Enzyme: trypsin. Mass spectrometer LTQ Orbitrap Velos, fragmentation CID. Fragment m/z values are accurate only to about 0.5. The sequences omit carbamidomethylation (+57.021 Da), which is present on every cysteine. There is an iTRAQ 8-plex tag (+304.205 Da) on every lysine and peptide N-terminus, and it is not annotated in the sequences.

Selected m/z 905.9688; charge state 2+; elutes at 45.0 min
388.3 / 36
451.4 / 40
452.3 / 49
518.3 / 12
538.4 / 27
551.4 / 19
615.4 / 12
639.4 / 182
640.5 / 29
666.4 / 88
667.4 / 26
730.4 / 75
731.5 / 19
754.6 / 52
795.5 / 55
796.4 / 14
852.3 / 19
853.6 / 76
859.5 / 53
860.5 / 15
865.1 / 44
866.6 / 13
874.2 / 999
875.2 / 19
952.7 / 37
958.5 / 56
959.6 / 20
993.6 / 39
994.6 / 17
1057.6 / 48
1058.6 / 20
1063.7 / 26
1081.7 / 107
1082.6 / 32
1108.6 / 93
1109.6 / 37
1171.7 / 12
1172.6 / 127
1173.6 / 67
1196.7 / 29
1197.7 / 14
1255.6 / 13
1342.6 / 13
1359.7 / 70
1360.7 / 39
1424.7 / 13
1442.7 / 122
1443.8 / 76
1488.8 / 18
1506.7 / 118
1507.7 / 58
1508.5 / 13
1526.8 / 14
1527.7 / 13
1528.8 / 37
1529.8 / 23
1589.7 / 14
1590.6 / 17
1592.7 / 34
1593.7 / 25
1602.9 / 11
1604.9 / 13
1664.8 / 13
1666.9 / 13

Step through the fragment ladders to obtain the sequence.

The precursor ion (m/z 905.9688, charge 2+) has a neutral mass of 1809.923 Da.

For the y series, read from the C-terminus and start from water plus a proton (19.018):
y1 451.4: +432.4 = K(+304.21)
y2 538.4: +87.0 = S
y3 639.4: +101.0 = T
y4 754.6: +115.2 = D
y5 853.6: +99.0 = V
y6 952.7: +99.1 = V
y7 1081.7: +129.0 = E
y8 1196.7: +115.0 = D
y9 1359.7: +163.0 = Y
Going from the last y ion to the whole peptide (MH+): 451.2 = tentatively F, or M(+15.99), after taking off the terminal +304.21

Here is the b series, read from the N-terminus and starting from a proton (1.007):
b1 452.3: +451.3 = tentatively F, or M(+15.99), after taking off the terminal +304.21
b2 615.4: +163.1 = Y
b3 730.4: +115.0 = D
b4 859.5: +129.1 = E
b5 958.5: +99.0 = V
b6 1057.6: +99.1 = V
b7 1172.6: +115.0 = D
b9 1360.7: +188.1 = possibly G + M, or S + T (order not shown)
What remains between the final b ion and the whole peptide (MH+, less water)? 432.2 = K(+304.21)

Partial sequence: {451.3}YDEVVDTSK.

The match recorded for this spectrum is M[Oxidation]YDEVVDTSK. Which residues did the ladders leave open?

The gap of 451.3 is [iTRAQ8plex]-M[Oxidation], calculated 451.241.
Its calculated mass is 1809.928 Da, and the precursor gives 1809.923.

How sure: 0.99
Identified fragments: 451.4 -> y1, 538.4 -> y2, 639.4 -> y3, 754.6 -> y4, 853.6 -> y5, 952.7 -> y6, 1081.7 -> y7, 1196.7 -> y8, 1359.7 -> y9, 452.3 -> b1, 615.4 -> b2, 730.4 -> b3, 859.5 -> b4, 958.5 -> b5, 1057.6 -> b6, 1172.6 -> b7, 1360.7 -> b9, 1063.7 -> y7-H2O, 1255.6 -> b8-H2O, 640.5 -> y3 13C, 731.5 -> b3 13C, 860.5 -> b4 13C, 959.6 -> b5 13C, 1058.6 -> b6 13C, 1082.6 -> y7 13C, 1173.6 -> b7 13C, 1197.7 -> y8 13C